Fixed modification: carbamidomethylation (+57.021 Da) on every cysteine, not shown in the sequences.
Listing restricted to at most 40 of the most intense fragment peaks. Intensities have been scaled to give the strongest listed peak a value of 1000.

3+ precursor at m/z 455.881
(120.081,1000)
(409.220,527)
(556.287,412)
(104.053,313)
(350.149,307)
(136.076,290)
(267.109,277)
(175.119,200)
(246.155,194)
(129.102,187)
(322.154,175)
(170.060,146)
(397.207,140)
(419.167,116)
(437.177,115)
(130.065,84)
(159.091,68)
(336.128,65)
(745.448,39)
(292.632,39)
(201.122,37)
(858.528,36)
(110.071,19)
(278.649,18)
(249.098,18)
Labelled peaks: 104.053 is Imm-M, 120.081 is Imm-F, 136.076 is Imm-Y, 159.091 is Imm-W, 175.119 is y1, 246.155 is y2, 278.649 is y4^2+, 322.154 is a2, 350.149 is b2, 409.220 is y3, 556.287 is y4
Call: WYITDMFYAR [0.99]
Modified residues: none
Theoretical neutral mass: 1364.6223 Da
Cleavages seen: 5 of 9
Protein: Outer membrane porin F (oprF, Q88L46)
Protein positions: 141-150
Taxon: Pseudomonas putida
Order not shown by the fragments: W1-Y2, I3-M6

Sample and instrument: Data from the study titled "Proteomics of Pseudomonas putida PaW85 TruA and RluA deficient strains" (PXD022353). The specimen is from Pseudomonas putida KT2440. Recorded for this sample: strain: PaW85 (KT2440 isogenic); material: whole cells; genotype: rluA deletion; medium: M9 glucose + casamino acids; time: mid-log phase. Enzyme: trypsin. The instrument used was LTQ Orbitrap XL.